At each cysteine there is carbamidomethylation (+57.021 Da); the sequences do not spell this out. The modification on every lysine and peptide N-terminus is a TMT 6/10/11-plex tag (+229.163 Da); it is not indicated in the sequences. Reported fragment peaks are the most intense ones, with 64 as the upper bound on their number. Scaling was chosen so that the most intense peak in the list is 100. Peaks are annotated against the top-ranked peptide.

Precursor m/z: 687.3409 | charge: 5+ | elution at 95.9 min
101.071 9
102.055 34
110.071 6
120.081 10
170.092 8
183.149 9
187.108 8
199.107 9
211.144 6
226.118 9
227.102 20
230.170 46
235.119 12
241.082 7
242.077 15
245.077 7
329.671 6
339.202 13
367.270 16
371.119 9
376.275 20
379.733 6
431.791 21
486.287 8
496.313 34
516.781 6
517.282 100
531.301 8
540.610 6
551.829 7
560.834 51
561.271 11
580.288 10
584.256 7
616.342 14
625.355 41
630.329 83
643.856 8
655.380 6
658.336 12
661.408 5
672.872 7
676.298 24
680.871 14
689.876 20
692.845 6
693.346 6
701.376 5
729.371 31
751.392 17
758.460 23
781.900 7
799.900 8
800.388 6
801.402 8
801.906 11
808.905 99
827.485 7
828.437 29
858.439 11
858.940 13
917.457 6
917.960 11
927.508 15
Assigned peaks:
102.055  imm. E
199.107  int. PE-CO
227.102  int. PE
230.170  tag ion
245.077  int. ED
367.270  y2++
376.275  y1
431.791  y3++
496.313  y4++
517.282  b5++
551.829  y5-H2O++
560.834  y5++
561.271  b3
584.256  int. PEIED
625.355  y6++
630.329  b7++
676.298  b4
680.871  y7-H2O++
689.876  y7++
751.392  b9++
781.900  y9-H3PO4++
799.900  b10-H2O++
800.388  b10-NH3++
808.905  b10++
858.439  b11++
858.940  b11++ iso1
917.457  y12-H3PO4++
917.960  y12-H3PO4++ iso1
Suggested sequence: ESDDKPEIEDVGS(ph)DEEEEEKK, 99%
Modifications: phosphorylation on S13
Protein match: Heat shock protein HSP 90-alpha (Hsp90aa1, P07901)
Location: 251-271
Species: Mus musculus
Measured neutral mass: 3431.668 Da

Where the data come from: Source organism: Mus musculus. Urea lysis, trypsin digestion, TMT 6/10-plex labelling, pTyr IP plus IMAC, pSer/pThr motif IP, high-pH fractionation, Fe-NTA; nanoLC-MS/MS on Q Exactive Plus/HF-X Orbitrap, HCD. Conditions of this sample: method: TMT labelled, phosphopeptide enrichment, LC-MS/MS. Proteolysis was carried out with trypsin. Fragment ions were generated by HCD.